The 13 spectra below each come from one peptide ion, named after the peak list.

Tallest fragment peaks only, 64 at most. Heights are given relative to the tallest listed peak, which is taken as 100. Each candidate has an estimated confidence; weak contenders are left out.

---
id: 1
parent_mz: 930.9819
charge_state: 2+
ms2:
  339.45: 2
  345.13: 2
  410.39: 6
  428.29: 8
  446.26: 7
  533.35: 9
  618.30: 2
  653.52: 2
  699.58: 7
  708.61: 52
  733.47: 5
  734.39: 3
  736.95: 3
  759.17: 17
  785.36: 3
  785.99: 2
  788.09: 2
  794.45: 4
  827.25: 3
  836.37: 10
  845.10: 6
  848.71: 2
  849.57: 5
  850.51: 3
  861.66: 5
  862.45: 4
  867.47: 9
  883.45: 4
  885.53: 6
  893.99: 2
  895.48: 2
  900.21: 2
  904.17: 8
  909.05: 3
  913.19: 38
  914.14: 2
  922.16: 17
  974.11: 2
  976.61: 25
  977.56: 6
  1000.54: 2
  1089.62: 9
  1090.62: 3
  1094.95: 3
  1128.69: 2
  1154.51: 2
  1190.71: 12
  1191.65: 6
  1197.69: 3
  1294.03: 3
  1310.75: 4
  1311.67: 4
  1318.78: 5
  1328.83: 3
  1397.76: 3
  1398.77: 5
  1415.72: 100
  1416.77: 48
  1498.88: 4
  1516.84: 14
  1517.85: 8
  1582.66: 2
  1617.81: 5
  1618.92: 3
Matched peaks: 533.35 [y5], 733.47 [y7 +SI], 861.66 [y8 +Q], 976.61 [y9 +D], 1089.62 [y10 +L], 1190.71 [y11 +T], 1318.78 [y12 +Q], 708.61 [y13++ +P], 759.17 [y14++ +T], 794.45 [y15++ +A], 845.10 [y16++ +T], 895.48 [y17++ +T], 885.53 [b9], 1000.54 [b10 +D], 1128.69 [b11 +Q], 1328.83 [b13 +SI], 1617.81 [b16 +STT], 653.52 [b7-H2O], 867.47 [b9-H2O], 1197.69 [b12-H2O], 1310.75 [b13-H2O], 428.29 [b5-H2O or y4-H2O], 1415.72 [y13 or b14], 1516.84 [y14 or b15], 922.16 [p-H2O++], 734.39 [y7 isotope], 977.56 [y9 isotope], 1090.62 [y10 isotope], 1191.65 [y11 isotope], 1618.92 [b16 isotope]
Sequence: ATTATPQTLDQSISTTPK
ID confidence: 99%

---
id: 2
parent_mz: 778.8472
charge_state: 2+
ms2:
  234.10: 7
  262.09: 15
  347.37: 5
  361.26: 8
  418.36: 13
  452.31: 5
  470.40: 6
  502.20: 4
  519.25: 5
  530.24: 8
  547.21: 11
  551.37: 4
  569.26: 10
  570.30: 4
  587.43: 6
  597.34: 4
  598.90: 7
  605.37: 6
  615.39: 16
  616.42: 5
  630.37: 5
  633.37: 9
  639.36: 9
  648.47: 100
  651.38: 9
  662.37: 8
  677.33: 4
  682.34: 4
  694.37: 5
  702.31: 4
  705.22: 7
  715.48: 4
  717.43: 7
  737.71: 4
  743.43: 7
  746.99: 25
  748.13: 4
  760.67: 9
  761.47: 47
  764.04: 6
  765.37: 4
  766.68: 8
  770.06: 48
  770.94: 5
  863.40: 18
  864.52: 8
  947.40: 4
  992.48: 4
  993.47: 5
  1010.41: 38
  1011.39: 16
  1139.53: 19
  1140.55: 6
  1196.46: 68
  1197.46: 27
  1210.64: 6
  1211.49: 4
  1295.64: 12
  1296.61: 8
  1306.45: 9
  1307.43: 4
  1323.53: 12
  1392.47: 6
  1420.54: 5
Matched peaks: 347.37 [y3 +LSK], 662.37 [y6 +DEA], 863.40 [y8 +SN], 1010.41 [y9 +M[+15.9949]], 1139.53 [y10 +E], 1196.46 [y11 +G], 598.90 [y11++], 1295.64 [y12 +V], 648.47 [y12++], 705.22 [y13++ +N], 262.09 [b2 +FN], 361.26 [b3 +V], 547.21 [b5 +GE], 694.37 [b6 +M[+15.9949]], 1323.53 [b12], 639.36 [y12-H2O++], 677.33 [b6-NH3], 1306.45 [b12-NH3], 519.25 [a5], 418.36 [y4 or b4], 770.06 [p-H2O++], 864.52 [y8 isotope], 1011.39 [y9 isotope], 1140.55 [y10 isotope], 1197.46 [y11 isotope], 1296.61 [y12 isotope], 1307.43 [b12-NH3 isotope]
Sequence: FNVGEM[+15.9949]SNDEALSK
ID confidence: 99%

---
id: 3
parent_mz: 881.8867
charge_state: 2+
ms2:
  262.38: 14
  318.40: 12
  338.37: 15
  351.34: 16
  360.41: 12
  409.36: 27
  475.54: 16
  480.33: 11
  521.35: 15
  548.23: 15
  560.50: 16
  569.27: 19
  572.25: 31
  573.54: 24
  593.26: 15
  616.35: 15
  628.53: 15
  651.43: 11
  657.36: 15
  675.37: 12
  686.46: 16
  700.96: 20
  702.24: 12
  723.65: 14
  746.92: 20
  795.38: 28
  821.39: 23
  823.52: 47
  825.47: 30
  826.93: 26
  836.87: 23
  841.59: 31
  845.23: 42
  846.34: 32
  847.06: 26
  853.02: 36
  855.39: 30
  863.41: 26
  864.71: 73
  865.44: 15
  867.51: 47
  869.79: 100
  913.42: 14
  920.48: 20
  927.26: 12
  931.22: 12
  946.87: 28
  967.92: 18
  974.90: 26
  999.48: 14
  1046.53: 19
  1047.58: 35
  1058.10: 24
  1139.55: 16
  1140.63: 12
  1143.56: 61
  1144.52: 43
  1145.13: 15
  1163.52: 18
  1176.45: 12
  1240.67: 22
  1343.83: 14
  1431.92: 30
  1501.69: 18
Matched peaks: 702.24 [y6], 931.22 [y8 +TQ], 1046.53 [y9 +D], 1143.56 [y10 +P], 572.25 [y10++], 1343.83 [y12 +SL], 913.42 [y8-H2O], 262.38 [y2 or b2], 1501.69 [y14 or b14], 1144.52 [y10 isotope]
Sequence: M[+15.9949]NASSLPDTQNNPDSR
ID confidence: 90%

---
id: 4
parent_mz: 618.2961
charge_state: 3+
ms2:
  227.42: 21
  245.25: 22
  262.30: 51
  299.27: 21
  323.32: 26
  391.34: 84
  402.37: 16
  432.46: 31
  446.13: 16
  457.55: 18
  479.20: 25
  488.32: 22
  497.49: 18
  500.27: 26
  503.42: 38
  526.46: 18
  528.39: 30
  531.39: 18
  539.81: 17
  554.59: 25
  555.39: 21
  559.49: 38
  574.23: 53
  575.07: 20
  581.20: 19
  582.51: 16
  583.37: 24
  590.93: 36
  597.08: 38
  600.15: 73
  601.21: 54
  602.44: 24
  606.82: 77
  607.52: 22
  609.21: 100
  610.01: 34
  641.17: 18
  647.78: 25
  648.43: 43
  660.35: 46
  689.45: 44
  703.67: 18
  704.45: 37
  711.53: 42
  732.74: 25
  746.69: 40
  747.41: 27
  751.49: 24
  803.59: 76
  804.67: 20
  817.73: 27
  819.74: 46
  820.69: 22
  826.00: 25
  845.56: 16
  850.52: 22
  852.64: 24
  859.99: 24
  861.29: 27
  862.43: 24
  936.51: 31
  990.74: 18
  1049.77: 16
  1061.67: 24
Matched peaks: 432.46 [y4], 503.42 [y5 +A], 689.45 [y7 +DA], 402.37 [y8++ +N], 539.81 [y11++ +M[+15.9949]AG], 647.78 [y13++ +TD], 704.45 [y14++ +I], 826.00 [y17++ +SGV], 446.13 [b5], 559.49 [b6 +I], 660.35 [b7 +T], 497.49 [b10++ +DM[+15.9949]A], 711.53 [b15++], 746.69 [b16++ +A], 488.32 [b10-H2O++], 262.30 [a3], 574.23 [y6 or b12-H2O++], 803.59 [y8 or b17++]
Sequence: MASGVITDM[+15.9949]AGNDAAAITK
ID confidence: 99%

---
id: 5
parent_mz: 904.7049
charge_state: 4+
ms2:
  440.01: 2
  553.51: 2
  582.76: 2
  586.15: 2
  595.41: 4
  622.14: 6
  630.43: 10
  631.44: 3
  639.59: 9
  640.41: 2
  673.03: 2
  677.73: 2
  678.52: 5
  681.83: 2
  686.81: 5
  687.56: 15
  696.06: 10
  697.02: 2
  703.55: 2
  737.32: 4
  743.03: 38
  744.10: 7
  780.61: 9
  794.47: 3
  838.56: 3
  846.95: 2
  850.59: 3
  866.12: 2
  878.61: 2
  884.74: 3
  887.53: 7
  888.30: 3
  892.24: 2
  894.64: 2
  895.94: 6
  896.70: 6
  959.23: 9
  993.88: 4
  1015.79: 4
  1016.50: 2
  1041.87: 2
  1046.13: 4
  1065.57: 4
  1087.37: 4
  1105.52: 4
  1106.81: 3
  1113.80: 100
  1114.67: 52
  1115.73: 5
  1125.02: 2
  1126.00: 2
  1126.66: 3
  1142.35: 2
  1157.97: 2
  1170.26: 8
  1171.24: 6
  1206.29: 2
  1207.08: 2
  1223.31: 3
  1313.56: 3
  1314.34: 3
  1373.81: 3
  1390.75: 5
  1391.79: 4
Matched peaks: 959.23 [y16++], 1113.80 [y19++ +PVI], 743.03 [y19+++], 1170.26 [y20++ +L], 780.61 [y20+++], 878.61 [b8], 1105.52 [b10 +IN], 1390.75 [b13 +TAL], 696.06 [b13++], 630.43 [b12-H2O++], 1373.81 [b13-NH3], 639.59 [b12++ or y16+++], 1391.79 [b13 isotope]
Sequence: QNNAIVHTINTALPVINNNTWTLDHDNAWTSK
ID confidence: 90%

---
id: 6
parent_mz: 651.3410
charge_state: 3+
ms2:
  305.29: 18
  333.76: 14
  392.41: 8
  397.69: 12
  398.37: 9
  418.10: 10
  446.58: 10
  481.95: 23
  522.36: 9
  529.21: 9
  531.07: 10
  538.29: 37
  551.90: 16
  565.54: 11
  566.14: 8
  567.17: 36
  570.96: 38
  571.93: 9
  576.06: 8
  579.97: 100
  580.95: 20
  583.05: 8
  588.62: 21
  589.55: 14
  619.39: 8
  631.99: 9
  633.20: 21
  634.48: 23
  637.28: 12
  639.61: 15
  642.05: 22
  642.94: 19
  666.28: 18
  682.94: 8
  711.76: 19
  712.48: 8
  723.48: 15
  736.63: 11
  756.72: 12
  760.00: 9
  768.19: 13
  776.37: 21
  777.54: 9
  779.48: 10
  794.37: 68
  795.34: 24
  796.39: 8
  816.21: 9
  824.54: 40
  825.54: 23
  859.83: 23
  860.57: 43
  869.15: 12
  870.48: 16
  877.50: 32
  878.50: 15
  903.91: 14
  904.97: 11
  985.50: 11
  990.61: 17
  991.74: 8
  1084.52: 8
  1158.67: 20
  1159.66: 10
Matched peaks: 305.29 [y3 +ASK], 877.50 [y8], 990.61 [y9 +L], 1158.67 [y11 +PA], 579.97 [y11++], 567.17 [b4], 666.28 [b5 +V], 333.76 [b5++], 794.37 [b6 +Q], 397.69 [b6++], 481.95 [b8++ +PA], 538.29 [b9++ +L], 768.19 [b13++], 824.54 [b14++ +L], 570.96 [y11-H2O++], 776.37 [y7 or b6-H2O], 795.34 [b6 isotope], 878.50 [y8 isotope], 991.74 [y9 isotope], 1159.66 [y11 isotope]
Sequence: HWNEVQPALTNMILASK
ID confidence: 99%

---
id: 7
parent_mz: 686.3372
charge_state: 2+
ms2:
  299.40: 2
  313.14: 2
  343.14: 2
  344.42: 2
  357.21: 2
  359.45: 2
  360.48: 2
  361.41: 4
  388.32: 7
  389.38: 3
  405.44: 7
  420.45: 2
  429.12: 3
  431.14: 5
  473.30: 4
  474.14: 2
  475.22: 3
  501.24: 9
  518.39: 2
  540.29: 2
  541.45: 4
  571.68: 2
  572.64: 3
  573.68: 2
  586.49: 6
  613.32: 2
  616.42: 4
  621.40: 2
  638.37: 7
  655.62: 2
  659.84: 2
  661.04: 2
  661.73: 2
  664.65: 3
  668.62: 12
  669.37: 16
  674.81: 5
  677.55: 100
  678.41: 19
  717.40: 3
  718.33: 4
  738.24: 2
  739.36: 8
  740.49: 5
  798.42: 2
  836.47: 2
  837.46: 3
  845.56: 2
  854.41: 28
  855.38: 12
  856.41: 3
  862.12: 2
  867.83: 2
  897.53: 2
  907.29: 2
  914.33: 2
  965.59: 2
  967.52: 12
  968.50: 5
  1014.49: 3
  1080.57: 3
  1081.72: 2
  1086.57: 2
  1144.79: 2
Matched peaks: 475.22 [y3 +NWR], 638.37 [y4 +Y], 739.36 [y5 +T], 854.41 [y6 +D], 967.52 [y7 +I], 1080.57 [y8 +L], 518.39 [b4], 897.53 [b7 +DTY], 837.46 [y6-NH3], 388.32 [b3-NH3], 501.24 [b4-NH3], 616.42 [b5-NH3], 717.40 [b6-NH3], 677.55 [p-H2O++], 740.49 [y5 isotope], 855.38 [y6 isotope], 968.50 [y7 isotope], 1081.72 [y8 isotope]
Sequence: QYLIDTYNWR
ID confidence: 99%

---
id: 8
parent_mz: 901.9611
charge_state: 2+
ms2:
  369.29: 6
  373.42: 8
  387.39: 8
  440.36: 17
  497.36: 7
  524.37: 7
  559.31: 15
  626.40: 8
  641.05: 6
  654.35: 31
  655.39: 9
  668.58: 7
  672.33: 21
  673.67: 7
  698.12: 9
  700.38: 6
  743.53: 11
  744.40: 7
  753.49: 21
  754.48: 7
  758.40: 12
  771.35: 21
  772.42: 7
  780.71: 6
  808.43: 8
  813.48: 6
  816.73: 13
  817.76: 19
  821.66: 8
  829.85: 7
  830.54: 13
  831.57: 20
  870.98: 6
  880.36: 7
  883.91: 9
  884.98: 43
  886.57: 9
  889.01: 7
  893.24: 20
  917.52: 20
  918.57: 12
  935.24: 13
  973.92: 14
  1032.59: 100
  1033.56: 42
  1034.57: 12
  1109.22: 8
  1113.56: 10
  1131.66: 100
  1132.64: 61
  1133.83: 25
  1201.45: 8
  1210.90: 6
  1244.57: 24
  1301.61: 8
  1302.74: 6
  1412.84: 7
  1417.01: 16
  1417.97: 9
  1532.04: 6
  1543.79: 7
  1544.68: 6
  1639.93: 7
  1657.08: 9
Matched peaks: 373.42 [y3 +LIK], 743.53 [y7], 830.54 [y8 +S], 917.52 [y9 +S], 1032.59 [y10 +D], 1131.66 [y11 +V], 387.39 [b4], 559.31 [b6 +DG], 672.33 [b7 +I], 771.35 [b8 +V], 886.57 [b9 +D], 1543.79 [b16], 813.48 [y8-NH3], 1113.56 [y11-H2O], 369.29 [b4-H2O], 654.35 [b7-H2O], 753.49 [b8-H2O], 1639.93 [b17-NH3], 893.24 [p-H2O++], 655.39 [b7-H2O isotope], 744.40 [y7 isotope], 754.48 [b8-H2O isotope], 772.42 [b8 isotope], 918.57 [y9 isotope], 1033.56 [y10 isotope], 1132.64 [y11 isotope], 1544.68 [b16 isotope]
Sequence: GITDDGIVDSSNANALIK
ID confidence: 99%

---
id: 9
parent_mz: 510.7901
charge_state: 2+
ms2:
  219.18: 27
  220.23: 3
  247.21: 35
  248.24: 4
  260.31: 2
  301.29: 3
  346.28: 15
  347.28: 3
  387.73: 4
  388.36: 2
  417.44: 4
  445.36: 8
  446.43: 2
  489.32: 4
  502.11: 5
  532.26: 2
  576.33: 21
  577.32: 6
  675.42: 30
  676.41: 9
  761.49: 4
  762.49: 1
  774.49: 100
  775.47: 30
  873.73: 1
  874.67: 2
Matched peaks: 260.31 [y2 +LK], 489.32 [y4 +ND], 576.33 [y5 +S], 675.42 [y6 +V], 774.49 [y7 +V], 387.73 [y7++], 247.21 [b2 +FV], 346.28 [b3 +V], 445.36 [b4 +V], 761.49 [b7 +SND], 219.18 [a2], 417.44 [a4], 446.43 [b4 isotope], 577.32 [y5 isotope], 676.41 [y6 isotope], 762.49 [b7 isotope], 775.47 [y7 isotope]
Sequence: FVVVSNDLK
ID confidence: 99%

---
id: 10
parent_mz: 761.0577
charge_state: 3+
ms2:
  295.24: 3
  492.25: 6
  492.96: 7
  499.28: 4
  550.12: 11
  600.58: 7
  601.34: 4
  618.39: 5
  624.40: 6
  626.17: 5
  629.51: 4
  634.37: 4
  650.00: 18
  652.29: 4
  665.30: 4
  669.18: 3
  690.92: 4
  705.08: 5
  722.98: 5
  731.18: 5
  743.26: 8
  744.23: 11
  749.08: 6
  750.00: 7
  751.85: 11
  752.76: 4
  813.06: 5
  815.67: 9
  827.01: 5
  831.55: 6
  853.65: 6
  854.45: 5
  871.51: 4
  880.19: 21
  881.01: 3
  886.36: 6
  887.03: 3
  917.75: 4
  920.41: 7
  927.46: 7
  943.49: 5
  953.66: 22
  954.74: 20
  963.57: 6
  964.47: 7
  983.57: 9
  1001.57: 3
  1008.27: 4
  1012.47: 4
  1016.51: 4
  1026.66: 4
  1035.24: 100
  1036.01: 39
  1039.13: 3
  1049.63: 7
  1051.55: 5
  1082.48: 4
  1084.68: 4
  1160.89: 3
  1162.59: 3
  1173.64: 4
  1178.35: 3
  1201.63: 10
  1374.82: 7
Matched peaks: 886.36 [y8], 550.12 [y10++ +DP], 600.58 [y11++ +T], 815.67 [y15++], 880.19 [y16++ +E], 953.66 [y17++ +F], 1035.24 [y18++ +Y], 652.29 [b5], 634.37 [b5-H2O], 650.00 [y12++ or b11++], 983.57 [y9 or b8]
Sequence: VLYFEAFLVTDPGSTPM[+15.9949]IHK
ID confidence: 98%

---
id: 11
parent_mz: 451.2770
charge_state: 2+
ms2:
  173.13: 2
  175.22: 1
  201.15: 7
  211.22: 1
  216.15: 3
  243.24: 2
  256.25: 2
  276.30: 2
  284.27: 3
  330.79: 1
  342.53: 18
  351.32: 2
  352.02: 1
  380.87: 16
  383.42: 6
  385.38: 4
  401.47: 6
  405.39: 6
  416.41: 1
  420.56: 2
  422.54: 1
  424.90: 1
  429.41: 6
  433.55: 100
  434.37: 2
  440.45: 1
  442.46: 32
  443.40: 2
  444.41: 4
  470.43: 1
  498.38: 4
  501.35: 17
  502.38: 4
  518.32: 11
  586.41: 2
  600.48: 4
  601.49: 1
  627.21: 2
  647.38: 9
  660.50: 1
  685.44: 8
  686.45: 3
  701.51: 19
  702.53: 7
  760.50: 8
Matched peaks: 175.22 [y1 +R], 444.41 [y4 +GVL], 501.35 [y5 +G], 600.48 [y6 +V], 701.51 [y7 +T], 351.32 [y7++], 201.15 [b2 +VT], 342.53 [y7-H2O++], 284.27 [b3-H2O], 383.42 [b4-H2O], 173.13 [a2], 442.46 [p-H2O++], 502.38 [y5 isotope], 601.49 [y6 isotope], 702.53 [y7 isotope]
Sequence: VTTVGGVLR
ID confidence: 99%

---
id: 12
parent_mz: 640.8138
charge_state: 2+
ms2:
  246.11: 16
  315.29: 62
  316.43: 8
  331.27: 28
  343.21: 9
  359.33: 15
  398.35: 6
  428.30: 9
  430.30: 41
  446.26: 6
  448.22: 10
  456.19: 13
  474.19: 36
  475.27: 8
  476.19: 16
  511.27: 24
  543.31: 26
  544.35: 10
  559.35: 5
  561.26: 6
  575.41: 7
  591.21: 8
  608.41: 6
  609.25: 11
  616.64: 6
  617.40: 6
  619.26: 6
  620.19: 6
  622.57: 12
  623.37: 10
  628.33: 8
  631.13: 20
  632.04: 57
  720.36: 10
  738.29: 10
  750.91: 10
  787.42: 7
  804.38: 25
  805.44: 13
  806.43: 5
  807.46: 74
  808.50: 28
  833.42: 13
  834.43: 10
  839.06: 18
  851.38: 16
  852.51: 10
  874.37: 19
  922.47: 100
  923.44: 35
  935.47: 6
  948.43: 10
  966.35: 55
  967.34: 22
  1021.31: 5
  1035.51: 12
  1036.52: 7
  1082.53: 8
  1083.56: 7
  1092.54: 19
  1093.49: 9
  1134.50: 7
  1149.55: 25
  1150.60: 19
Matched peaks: 315.29 [y3 +PAK], 430.30 [y4 +D], 543.31 [y5 +I], 807.46 [y7 +YT], 922.47 [y8 +D], 1035.51 [y9 +L], 1092.54 [y10 +G], 1149.55 [y11 +G], 575.41 [y11++], 246.11 [b3 +MGG], 474.19 [b5 +LD], 738.29 [b7 +YT], 851.38 [b8 +I], 966.35 [b9 +D], 1134.50 [b11 +PA], 456.19 [b5-H2O], 619.26 [b6-H2O], 720.36 [b7-H2O], 833.42 [b8-H2O], 948.43 [b9-H2O], 331.27 [a4], 446.26 [a5], 609.25 [a6], 632.04 [p-H2O++], 475.27 [b5 isotope], 544.35 [y5 isotope], 808.50 [y7 isotope], 852.51 [b8 isotope], 923.44 [y8 isotope], 967.34 [b9 isotope], 1036.52 [y9 isotope], 1093.49 [y10 isotope], 1150.60 [y11 isotope]
Sequence: MGGLDYTIDPAK
ID confidence: 99%

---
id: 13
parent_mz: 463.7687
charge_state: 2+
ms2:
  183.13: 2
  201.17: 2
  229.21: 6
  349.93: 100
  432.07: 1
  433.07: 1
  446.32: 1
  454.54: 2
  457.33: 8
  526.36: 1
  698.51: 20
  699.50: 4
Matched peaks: 698.51 [y6], 349.93 [y6++], 229.21 [b2 +LD], 526.36 [b5 +PEA], 201.17 [a2], 699.50 [y6 isotope]
Sequence: LDPEALIR
ID confidence: 90%

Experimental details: The study covers Bathymodiolus thermophilus and Bathymodiolus azoricus. Recorded for this sample: material: gill tissue. The proteins underwent trypsin digestion. Expect fragment mass errors of up to 0.5 m/z.